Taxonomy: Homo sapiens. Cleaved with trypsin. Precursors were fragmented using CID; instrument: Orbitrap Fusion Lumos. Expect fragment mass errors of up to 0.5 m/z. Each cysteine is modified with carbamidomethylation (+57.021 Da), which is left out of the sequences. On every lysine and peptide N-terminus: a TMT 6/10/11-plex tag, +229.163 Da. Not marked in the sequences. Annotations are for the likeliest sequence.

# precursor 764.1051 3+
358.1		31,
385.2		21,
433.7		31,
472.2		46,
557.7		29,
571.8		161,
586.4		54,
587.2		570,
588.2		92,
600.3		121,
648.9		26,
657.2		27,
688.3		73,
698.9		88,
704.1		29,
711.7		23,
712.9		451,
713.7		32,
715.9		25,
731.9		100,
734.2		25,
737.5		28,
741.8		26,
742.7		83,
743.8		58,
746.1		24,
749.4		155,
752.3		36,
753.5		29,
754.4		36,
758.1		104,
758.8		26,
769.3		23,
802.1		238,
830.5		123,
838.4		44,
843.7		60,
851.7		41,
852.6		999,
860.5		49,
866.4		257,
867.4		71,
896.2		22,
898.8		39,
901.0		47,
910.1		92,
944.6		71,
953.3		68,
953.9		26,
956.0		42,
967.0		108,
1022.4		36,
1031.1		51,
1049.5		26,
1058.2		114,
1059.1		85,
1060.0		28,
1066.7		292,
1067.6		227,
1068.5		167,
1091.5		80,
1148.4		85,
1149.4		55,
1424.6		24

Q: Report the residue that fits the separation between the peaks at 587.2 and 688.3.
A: It works out to 101.1, which fits threonine (T) (residue mass 101.0).

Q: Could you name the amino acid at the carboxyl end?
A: Arginine [R].

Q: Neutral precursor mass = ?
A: The expression (m/z − 1.00728) × 3 evaluates to 2289.293 Da.

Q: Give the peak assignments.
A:
mz,ion
358.1,b_1
433.7,y_8^2+
571.8,b_6^2+
587.2,b_3
588.2,b_3 isotope
600.3,b_7^2+
648.9,b_8^2+
688.3,b_4
712.9,b_9^2+
758.1,precursor-H2O^3+
769.3,y_7
802.1,y_13^2+
852.6,y_14^2+
860.5,b_12^2+
866.4,y_8
867.4,y_8 isotope
910.1,y_15^2+ or b_13^2+
967.0,y_16^2+
1091.5,y_10
1148.4,y_11
1149.4,y_11 isotope
1424.6,b_9

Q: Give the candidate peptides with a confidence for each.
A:
* QNDTPKGPQPPTVSPIR: 0.99

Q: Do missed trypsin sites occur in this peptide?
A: Yes, 1: after K6.

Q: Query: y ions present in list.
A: y7, y8, y10, y11, y13, y14 and y16.